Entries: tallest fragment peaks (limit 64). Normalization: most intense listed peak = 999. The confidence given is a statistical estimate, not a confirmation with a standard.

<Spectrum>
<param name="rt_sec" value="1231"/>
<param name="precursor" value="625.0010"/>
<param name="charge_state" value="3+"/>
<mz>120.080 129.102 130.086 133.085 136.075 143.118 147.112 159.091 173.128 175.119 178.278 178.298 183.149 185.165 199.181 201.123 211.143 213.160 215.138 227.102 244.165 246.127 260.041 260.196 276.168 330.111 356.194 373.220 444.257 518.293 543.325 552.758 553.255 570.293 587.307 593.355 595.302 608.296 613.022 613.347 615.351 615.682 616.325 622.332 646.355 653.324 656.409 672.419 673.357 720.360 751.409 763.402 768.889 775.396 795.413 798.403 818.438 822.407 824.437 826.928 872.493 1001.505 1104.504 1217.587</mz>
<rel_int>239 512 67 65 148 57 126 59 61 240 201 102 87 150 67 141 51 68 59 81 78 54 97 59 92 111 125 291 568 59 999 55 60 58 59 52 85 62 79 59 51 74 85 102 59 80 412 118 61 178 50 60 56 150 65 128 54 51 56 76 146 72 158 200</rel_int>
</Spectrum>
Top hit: FKELQEPECIIVAPTR
Certainty: 98%
Chemical formula: C84H137N21O25S; Theoretical neutral mass: 1871.9815 Da; Error: -0.2 ppm; Share of listed intensity explained: 52%; Backbone bonds with an ion: 11 of 15; Species: Mus musculus
Fragment assignments: 175.119 -> y1, 373.220 -> y3, 444.257 -> y4, 543.325 -> y5, 656.409 -> y6, 872.493 -> y8, 276.168 -> b2, 518.293 -> b4, 646.355 -> b5, 775.396 -> b6, 1104.504 -> b9, 552.758 -> b9++, 1217.587 -> b10, 356.194 -> y3-NH3, 185.165 -> IV-CO internal, 213.160 -> IV internal, 227.102 -> EP internal, 330.111 -> PEC internal, 120.080 -> F immonium, 553.255 -> b9++ isotope

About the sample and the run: Organism: Mus musculus. Conditions of this sample: material: chromatoid body from testis; genotype: control (Smg6 floxed, Ngn3-Cre negative); extract: DDX4 immunoprecipitation (chromatoid body isolation). The protease used was trypsin. The mass spectrometer used was LTQ Orbitrap Elite, with HCD as the fragmentation method.